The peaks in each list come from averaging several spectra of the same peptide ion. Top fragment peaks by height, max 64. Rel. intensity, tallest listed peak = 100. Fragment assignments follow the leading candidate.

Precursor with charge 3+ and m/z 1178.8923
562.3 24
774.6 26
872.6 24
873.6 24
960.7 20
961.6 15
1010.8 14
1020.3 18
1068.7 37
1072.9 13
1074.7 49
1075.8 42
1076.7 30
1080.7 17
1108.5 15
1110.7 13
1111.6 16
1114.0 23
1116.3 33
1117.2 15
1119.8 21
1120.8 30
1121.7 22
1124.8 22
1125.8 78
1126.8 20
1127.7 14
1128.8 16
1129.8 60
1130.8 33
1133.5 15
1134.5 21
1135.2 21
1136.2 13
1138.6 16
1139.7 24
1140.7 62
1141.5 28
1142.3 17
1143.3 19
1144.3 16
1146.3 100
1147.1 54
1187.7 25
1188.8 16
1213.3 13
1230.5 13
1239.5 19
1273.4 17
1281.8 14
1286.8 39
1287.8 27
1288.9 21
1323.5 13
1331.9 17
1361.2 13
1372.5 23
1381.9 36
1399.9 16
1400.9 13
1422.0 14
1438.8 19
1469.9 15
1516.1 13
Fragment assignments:
* 562.3 = y5
* 774.6 = y7
* 872.6 = b7
* 960.7 = y9
* 961.6 = y9 isotope
* 1010.8 = b17++
* 1068.7 = b18++
* 1074.7 = y10
* 1075.8 = y10 isotope
* 1116.3 = b19-H2O++
* 1125.8 = b20-H3PO4++
* 1146.3 = precursor-H3PO4+++
* 1187.7 = y11
* 1188.8 = y11 isotope
* 1239.5 = b22-H3PO4++
* 1281.8 = y23++
* 1286.8 = y12
* 1287.8 = y12 isotope
* 1331.9 = b23++
* 1399.9 = y13
* 1400.9 = y13 isotope
* 1422.0 = b25-H2O++
Leading candidate: KEEKEIDTDSS[+79.9663]TEGDEFDIVLNSVVISQISK, probability 0.30; KEEKEIDTDS[+79.9663]STEGDEFDIVLNSVVISQISK, probability 0.25; KEEKEIDT[+79.9663]DSSTEGDEFDIVLNSVVISQISK, probability 0.20; KEEKEIDTDSST[+79.9663]EGDEFDIVLNSVVISQISK, probability 0.15
Positional isomers that this scan does not fully resolve.

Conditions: Organism(s): Plasmodium falciparum. Fragmentation by CID. Fragment masses are of low resolution, good to about 0.5 m/z.